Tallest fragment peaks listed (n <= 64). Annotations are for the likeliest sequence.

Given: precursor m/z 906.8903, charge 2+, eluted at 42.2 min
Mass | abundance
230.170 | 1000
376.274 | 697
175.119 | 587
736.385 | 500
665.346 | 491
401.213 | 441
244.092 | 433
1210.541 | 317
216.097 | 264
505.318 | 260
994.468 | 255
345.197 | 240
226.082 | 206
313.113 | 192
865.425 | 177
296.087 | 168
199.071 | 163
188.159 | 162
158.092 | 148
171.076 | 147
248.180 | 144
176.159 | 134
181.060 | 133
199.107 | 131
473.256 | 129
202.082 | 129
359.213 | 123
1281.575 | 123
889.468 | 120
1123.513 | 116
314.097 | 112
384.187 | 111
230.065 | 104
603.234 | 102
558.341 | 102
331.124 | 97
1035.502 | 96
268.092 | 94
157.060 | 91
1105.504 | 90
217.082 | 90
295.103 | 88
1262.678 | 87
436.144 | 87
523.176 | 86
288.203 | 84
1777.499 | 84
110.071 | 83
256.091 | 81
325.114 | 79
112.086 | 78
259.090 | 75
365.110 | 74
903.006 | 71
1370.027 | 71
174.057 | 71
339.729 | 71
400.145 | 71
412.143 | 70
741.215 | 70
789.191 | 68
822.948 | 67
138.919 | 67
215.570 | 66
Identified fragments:
230.17: whole tag
376.27: y1
736.39: y4
665.35: y3
244.09: b2
1210.54: y8
216.10: a2
505.32: y2
994.47: y6
226.08: b2-H2O
313.11: b3-H2O
865.43: y5
199.07: internal-ES-H2O
202.08: internal-SN
1281.58: y9
1123.51: y7
314.10: b3-NH3
603.23: b6
331.12: b3
1105.50: y7-H2O
217.08: internal-ES
259.09: internal-EE
400.15: b4-H2O
Sequence: NESSNASEEEAC(+57.02)EK(+229.16)
P(correct): 0.99
PTMs: carbamidomethylation on C12 and a TMT 6/10/11-plex tag on K14; Elemental formula: C67[13C]4H114N19[15N]O33S; Mass error: -1.2 ppm; Bonds covered: 11 of 13; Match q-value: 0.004; Protein: Ran-binding protein 3 (RANBP3, Q9H6Z4)

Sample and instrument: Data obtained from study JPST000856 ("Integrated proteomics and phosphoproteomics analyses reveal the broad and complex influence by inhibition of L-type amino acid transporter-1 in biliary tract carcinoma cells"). Organism of origin: Homo sapiens. Sample details: strain: KKU-213; material: biliary tract cancer cells; extract: whole proteome. The peptides come from proteins digested with trypsin. Mass spectrometer used: Q Exactive.